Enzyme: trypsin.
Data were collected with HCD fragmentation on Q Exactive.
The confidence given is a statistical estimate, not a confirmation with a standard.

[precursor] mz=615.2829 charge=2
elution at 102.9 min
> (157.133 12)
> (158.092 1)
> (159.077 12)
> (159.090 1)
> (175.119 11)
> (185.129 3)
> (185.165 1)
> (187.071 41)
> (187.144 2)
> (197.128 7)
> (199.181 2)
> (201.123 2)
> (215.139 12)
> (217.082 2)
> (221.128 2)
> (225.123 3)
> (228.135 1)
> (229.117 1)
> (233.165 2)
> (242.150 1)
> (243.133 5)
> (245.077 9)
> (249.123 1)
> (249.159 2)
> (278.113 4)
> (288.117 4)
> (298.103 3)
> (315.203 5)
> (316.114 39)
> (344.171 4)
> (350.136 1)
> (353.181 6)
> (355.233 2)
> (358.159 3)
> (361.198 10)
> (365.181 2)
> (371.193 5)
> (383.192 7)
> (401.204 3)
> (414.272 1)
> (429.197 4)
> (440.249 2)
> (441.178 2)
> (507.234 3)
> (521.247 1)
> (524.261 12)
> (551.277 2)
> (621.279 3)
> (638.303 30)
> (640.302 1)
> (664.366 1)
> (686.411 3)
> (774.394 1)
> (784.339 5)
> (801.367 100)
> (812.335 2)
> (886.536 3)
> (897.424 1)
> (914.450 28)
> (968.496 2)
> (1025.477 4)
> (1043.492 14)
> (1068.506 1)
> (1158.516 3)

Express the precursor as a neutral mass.
Computed: 1228.551 Da. Method: (m/z − 1.00728) × 2.

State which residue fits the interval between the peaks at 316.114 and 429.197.
The gap is 113.083, which matches leucine or isoleucine (L/I), residue mass 113.084.

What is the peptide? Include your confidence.
  ADEIYNYWR: 0.99

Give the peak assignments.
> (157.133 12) none
> (158.092 1) y1-NH3
> (159.077 12) a2
> (159.090 1) imm(W)
> (175.119 11) y1
> (185.129 3) none
> (185.165 1) none
> (187.071 41) b2
> (187.144 2) none
> (197.128 7) none
> (199.181 2) none
> (201.123 2) none
> (215.139 12) internal-EI-CO
> (217.082 2) internal-DE-CO
> (221.128 2) none
> (225.123 3) internal-EI-H2O
> (228.135 1) none
> (229.117 1) none
> (233.165 2) none
> (242.150 1) none
> (243.133 5) internal-EI
> (245.077 9) internal-DE
> (249.123 1) none
> (249.159 2) none
> (278.113 4) internal-YN
> (288.117 4) a3
> (298.103 3) b3-H2O
> (315.203 5) none
> (316.114 39) b3
> (344.171 4) y2-NH3
> (350.136 1) none
> (353.181 6) none
> (355.233 2) none
> (358.159 3) internal-DEI
> (361.198 10) y2
> (365.181 2) none
> (371.193 5) none
> (383.192 7) none
> (401.204 3) a4
> (414.272 1) none
> (429.197 4) b4
> (440.249 2) none
> (441.178 2) internal-YNY
> (507.234 3) y3-NH3
> (521.247 1) none
> (524.261 12) y3
> (551.277 2) none
> (621.279 3) y4-NH3
> (638.303 30) y4
> (640.302 1) none
> (664.366 1) none
> (686.411 3) none
> (774.394 1) none
> (784.339 5) y5-NH3
> (801.367 100) y5
> (812.335 2) none
> (886.536 3) none
> (897.424 1) y6-NH3
> (914.450 28) y6
> (968.496 2) none
> (1025.477 4) y7-H2O
> (1043.492 14) y7
> (1068.506 1) none
> (1158.516 3) y8

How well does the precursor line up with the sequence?
Expected m/z 615.2829; deviation 0.0 ppm.